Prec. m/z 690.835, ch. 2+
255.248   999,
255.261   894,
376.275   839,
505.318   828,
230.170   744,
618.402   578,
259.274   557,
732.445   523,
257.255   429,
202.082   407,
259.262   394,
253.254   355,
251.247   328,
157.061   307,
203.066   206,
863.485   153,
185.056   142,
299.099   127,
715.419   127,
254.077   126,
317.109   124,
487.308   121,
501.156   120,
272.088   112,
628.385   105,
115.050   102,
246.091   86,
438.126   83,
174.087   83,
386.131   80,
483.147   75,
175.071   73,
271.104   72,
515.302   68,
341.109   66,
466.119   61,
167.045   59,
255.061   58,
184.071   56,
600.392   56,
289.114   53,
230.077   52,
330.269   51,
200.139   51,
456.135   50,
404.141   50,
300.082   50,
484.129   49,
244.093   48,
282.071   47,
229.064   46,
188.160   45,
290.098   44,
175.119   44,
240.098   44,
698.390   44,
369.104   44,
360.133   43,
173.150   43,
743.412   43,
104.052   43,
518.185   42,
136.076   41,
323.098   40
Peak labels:
  376.275 y1
  505.318 y2
  618.402 y3
  732.445 y4
  863.485 y5
  202.082 b2
  289.114 b3
  518.185 b5
  487.308 y2-H2O
  600.392 y3-H2O
  715.419 y4-NH3
  184.071 b2-H2O
  185.056 b2-NH3
  271.104 b3-H2O
  272.088 b3-NH3
  386.131 b4-NH3
  501.156 b5-NH3
  174.087 a2
  299.099 internal-SND-H2O
  317.109 internal-SND
  104.052 imm. M
  230.170 intact tag
Plausible peptides:
1) SNSNDMNLEK[TMT6plex]	0.99
Theoretical neutral mass: 1379.6554 Da
Residues whose order the peaks leave open: S1-N2, N4-D5

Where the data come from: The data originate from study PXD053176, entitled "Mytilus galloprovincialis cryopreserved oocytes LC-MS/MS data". Species of origin: Mytilus galloprovincialis. Sample details: material: oocytes; multiplexed conditions: seawater control, DMSO 1.5 M, ethylene glycol 1.5 M, each cryoprotectant with flash freezing or monitored slow freezing; fraction: 1. Protease for the digest: trypsin. The mass spectrometer used for acquisition was LTQ Orbitrap Elite.